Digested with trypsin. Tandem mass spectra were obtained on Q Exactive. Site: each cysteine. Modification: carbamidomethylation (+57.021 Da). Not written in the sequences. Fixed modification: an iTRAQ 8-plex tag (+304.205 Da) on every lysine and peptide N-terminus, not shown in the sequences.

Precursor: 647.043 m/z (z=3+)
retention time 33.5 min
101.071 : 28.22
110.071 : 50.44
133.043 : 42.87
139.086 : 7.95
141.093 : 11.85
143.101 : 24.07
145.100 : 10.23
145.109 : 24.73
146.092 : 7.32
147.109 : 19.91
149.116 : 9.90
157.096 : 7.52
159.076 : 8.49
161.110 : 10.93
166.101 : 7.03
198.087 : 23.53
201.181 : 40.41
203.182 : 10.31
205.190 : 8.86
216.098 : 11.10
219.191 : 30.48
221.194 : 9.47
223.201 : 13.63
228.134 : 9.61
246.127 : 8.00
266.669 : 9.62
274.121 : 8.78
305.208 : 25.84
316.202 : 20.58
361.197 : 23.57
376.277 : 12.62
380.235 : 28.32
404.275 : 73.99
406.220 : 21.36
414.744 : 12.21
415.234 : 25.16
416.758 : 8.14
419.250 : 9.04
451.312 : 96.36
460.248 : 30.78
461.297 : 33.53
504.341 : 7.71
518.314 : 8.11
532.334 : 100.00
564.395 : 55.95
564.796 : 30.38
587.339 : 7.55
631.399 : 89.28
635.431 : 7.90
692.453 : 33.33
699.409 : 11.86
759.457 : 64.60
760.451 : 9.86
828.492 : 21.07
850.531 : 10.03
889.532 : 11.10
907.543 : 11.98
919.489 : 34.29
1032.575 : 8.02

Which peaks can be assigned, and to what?
immonium Q = 101.071, immonium C(cam) = 133.043, int. GT = 159.076, int. GGT-H2O = 198.087, int. GGT = 216.098, int. VQ = 228.134, int. CL = 274.121, tag ion = 305.208, a1 = 376.277, b1 = 404.275, y6-H2O^2 = 416.758, y1 = 451.312, b2 = 461.297, a3 = 504.341, b3 = 532.334, y2 = 564.395, b4 = 631.399, y3 = 635.431, y4 = 692.453, b5 = 759.457, y7-H2O = 889.532, y7 = 907.543, b6 = 919.489, b7 = 1032.575

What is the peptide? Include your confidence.
  VGAVQCLGGTGALK (almost certain)

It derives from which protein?
aspartate transaminase (GOT1, A0A7R5UCR4), residues 70 to 83.